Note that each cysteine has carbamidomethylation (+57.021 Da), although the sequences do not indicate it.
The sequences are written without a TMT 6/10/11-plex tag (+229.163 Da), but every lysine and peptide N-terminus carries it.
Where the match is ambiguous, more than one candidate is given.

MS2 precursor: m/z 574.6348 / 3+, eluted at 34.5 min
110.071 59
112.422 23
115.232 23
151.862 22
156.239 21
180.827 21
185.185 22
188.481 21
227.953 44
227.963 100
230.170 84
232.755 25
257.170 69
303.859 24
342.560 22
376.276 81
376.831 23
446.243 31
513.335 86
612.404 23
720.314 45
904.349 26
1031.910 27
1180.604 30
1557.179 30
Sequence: ESCNSTTTVHK
Conf.: secure, 99%
Other candidates: n/a
Mods: only the fixed ones
Formula: C65[13C]8H122N18[15N]2O25S
Error: +0.3 ppm
Intensity explained: 49%
Precursor neutral mass: 1720.883 Da
Stretches of unproven order: E1-S2, C3-N4, S5-T8
Marked peaks:
110.071 59 immonium H
112.422 23 n/a
115.232 23 n/a
151.862 22 n/a
156.239 21 n/a
180.827 21 n/a
185.185 22 n/a
188.481 21 n/a
227.953 44 n/a
227.963 100 n/a
230.170 84 whole tag
232.755 25 n/a
257.170 69 y2^2
303.859 24 n/a
342.560 22 n/a
376.276 81 y1
376.831 23 n/a
446.243 31 b2
513.335 86 y2
612.404 23 y3
720.314 45 b4
904.349 26 n/a
1031.910 27 n/a
1180.604 30 n/a
1557.179 30 n/a

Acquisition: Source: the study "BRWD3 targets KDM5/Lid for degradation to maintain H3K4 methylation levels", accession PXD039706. Sample: Drosophila melanogaster. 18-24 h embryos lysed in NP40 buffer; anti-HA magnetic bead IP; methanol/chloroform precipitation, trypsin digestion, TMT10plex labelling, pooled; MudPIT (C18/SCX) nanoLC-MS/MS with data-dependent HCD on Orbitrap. Recorded for this sample: material: embryos; time: 18-24 h after egg laying; extract: anti-HA immunoprecipitation; mixed conditions: BRWD3-HA IP and Oregon-R control IP, 3 replicates each. The proteins underwent trypsin digestion. The fragmentation method was HCD, and the measurements were made on Orbitrap Fusion.